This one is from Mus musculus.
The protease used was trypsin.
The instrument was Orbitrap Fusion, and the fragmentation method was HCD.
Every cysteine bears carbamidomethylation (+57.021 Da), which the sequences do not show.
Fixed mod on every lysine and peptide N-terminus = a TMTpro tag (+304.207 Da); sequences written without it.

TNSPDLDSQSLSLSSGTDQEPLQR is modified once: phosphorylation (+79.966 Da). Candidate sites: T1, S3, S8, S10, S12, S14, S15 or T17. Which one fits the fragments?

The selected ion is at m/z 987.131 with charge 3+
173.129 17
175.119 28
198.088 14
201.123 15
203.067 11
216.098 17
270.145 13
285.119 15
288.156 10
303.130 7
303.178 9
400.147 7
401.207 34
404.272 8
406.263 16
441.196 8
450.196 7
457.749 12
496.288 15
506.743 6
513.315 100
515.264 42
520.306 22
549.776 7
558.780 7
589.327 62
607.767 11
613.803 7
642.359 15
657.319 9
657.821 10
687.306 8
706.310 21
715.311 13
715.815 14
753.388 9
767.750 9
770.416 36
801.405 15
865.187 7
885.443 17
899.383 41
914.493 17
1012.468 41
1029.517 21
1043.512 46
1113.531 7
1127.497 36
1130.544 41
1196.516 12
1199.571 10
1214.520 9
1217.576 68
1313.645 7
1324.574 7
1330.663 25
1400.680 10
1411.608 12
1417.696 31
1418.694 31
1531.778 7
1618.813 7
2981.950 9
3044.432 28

The modification is on S3: TNS[+79.9663]PDLDSQSLSLSSGTDQEPLQR. b1 at 406.263 and b2 at 520.306: consistent with S3, not with T1. On the basis of b5 at 899.383, b6 at 1012.468 and b7 at 1127.497, the site that fits is S3, not S8. The fragment evidence, b5 at 899.383, b6 at 1012.468 and b7 at 1127.497, agrees with S3 but not with S10.

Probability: 99%
Annotation: {"y1 +R": 175.119, "y2 +Q": 303.178, "y4 +PL": 513.315, "y5 +E": 642.359, "y6 +Q": 770.416, "y7 +D": 885.443, "y9 +GT": 1043.512, "y10 +S": 1130.544, "y11 +S": 1217.576, "y12 +L": 1330.663, "y13 +S": 1417.696, "b1 +T": 406.263, "b2 +N": 520.306, "b3 +S[+79.9663]": 687.306, "b5 +PD": 899.383, "b6 +L": 1012.468, "b7 +D": 1127.497, "b8 +S": 1214.520, "y4-NH3": 496.288, "y6-NH3": 753.388, "y11-H2O": 1199.571, "y12-NH3": 1313.645, "y12-NH3++": 657.319, "b3-H3PO4": 589.327, "b5-H3PO4": 801.405, "b6-H3PO4": 914.493, "b7-H3PO4": 1029.517, "b8-H2O": 1196.516, "b9-H2O": 1324.574, "b10-H2O": 1411.608, "internal SL-CO": 173.129, "internal SQ-H2O": 198.088, "internal SL": 201.123, "internal DS": 203.067, "internal SQ": 216.098, "internal SLS-H2O": 270.145, "internal SQS-H2O": 285.119, "internal SLS": 288.156, "internal SQS": 303.130, "internal PDLD": 441.196, "y12-NH3++ M+1": 657.821, "y13 M+1": 1418.694}